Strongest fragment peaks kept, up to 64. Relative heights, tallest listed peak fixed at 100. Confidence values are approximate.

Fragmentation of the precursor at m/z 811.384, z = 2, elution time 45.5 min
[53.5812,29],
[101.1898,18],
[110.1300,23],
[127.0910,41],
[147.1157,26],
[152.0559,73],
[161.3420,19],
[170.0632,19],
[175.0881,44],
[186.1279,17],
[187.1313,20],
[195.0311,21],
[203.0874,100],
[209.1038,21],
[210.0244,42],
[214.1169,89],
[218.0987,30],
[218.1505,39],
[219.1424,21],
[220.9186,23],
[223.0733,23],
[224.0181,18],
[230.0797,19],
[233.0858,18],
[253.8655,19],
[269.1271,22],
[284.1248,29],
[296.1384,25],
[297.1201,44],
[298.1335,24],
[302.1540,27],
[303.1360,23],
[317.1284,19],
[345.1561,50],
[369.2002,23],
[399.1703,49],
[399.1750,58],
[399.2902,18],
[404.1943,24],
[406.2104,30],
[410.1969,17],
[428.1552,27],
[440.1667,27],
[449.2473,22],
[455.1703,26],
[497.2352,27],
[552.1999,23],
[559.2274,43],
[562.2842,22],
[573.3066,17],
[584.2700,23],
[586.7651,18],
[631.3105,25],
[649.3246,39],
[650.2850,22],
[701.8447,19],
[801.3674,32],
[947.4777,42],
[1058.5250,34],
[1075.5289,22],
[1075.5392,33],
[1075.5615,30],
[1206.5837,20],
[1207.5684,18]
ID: AMVNMQGQLSNTEAK [very strong]
Modifications: none
Calculated mass: 1620.7600 Da
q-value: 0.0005
Organism: Chlamydomonas reinhardtii
Precursor neutral mass: 1620.753 Da
Residues the ladder does not order: A1-M2, G7-L9, N11-E13
Peaks accounted for:
  203.09 b2
  399.17 b4-NH3
  175.09 a2
  947.48 y9
  649.32 y6
  218.15 y2
  1058.53 y10-NH3
  1075.54 y10
  302.15 b3
  147.12 y1
  631.31 y6-H2O
  562.28 y5
  1206.58 y11
  701.84 y13-NH3^2
  317.13 internal MQG

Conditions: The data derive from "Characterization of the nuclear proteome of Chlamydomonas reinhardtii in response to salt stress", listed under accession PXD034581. The biological source of the sample is Chlamydomonas reinhardtii. Recorded for this sample: strain: CC-503 cw92 mt+; material: cells; extract: nuclear proteins; medium: TAP medium; time: 24 h. The peptides come from proteins digested with trypsin. Instrument for these spectra: maXis.